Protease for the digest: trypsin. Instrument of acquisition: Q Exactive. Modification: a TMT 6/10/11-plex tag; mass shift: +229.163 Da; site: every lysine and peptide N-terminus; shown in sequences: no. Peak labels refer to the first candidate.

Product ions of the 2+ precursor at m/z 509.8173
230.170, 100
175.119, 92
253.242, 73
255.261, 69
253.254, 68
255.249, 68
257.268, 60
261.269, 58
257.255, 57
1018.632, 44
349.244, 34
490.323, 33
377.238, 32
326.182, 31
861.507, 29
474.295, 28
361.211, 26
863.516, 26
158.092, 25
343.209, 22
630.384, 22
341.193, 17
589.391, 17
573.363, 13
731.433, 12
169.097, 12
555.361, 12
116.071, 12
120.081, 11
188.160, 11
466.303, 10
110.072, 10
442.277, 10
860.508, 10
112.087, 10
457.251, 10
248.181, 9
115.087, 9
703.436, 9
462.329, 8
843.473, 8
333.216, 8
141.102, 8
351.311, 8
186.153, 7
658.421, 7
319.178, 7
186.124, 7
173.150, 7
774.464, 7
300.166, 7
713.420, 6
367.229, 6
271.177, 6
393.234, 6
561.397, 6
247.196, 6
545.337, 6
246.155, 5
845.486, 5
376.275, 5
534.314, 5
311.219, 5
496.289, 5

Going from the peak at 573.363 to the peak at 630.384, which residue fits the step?
Here the gap is 57.021, a match for glycine (G) with its residue mass of 57.021.

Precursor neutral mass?
A neutral mass of 1017.620 Da follows from (m/z − 1.00728) × 2.

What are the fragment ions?
y1 +R at 175.119 | y5 at 545.337 | y6 +I at 658.421 | b1 +M at 361.211 | b2 +I at 474.295 | b3 +V at 573.363 | b4 +G at 630.384 | b5 +T at 731.433 | y1-NH3 at 158.092 | y2-NH3 at 271.177 | b5-H2O at 713.420 | a1 at 333.216 | a5 at 703.436 | parent at 1018.632 | imm(R-NH3) at 112.087 | whole tag at 230.170

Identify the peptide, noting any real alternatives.
MIVGTLR (very strong)

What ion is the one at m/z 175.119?
What appears at m/z 175.119 is y1, namely the last residue (R), charge 1+.